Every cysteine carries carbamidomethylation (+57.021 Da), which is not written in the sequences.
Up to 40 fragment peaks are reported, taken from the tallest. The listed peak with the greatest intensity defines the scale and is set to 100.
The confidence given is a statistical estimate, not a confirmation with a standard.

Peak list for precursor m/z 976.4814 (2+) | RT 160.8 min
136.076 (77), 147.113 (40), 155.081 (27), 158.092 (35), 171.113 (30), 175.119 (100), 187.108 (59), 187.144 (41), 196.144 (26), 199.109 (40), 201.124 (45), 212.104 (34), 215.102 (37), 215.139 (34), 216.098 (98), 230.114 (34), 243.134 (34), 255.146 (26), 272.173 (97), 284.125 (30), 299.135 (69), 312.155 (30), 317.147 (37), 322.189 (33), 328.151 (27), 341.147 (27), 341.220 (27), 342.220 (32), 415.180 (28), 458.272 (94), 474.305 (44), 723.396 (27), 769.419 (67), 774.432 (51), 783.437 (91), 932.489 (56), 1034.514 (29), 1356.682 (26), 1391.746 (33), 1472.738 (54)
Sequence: SQTYPDQSLYPVDSVPR
Reliability: near certain
Close rivals: -
Modifications: none
Formula: C86H130N22O30
Mass error: +8.2 ppm
Explained intensity: 59%
Bond coverage: 8 of 16
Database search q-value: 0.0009
Termini: one end was not made by the enzyme
Residues whose order the peaks leave open: S1-Q2, P5-L9, P11-D13, S14-V15
Assigned peaks: 136.076 [immonium Y] | 158.092 [y1-NH3] | 175.119 [y1] | 187.108 [int SV] | 201.124 [int SL] | 212.104 [int QT-H2O] | 215.102 [int VD] | 216.098 [b2] | 230.114 [int QT] | 255.146 [y2-NH3] | 272.173 [y2] | 299.135 [b3-H2O] | 312.155 [int PVD] | 317.147 [b3] | 341.147 [int PDQ] | 458.272 [y4] | 769.419 [y7] | 932.489 [y8] | 1472.738 [y13]

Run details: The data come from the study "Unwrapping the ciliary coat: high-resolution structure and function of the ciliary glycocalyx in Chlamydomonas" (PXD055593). The biological material was derived from Chlamydomonas reinhardtii. The study characterises the ciliary glycocalyx of Chlamydomonas reinhardtii, whose main component is the mucin-like glycoprotein FMG1B, using cryo-EM, cryo-ET and proteomics, and compares wild type with fmg1b and fmg1a-fmg1b mutants. The runs deposited here are in-source CID LC-MS/MS analyses of isolated cilia from the wild-type strain, used to identify N-glycosites of FMG1B. Conditions of this sample: strain: M32; genotype: wild type; material: isolated cilia. enzyme=trypsin. Fragmentation by HCD; spectra measured on Q Exactive HF.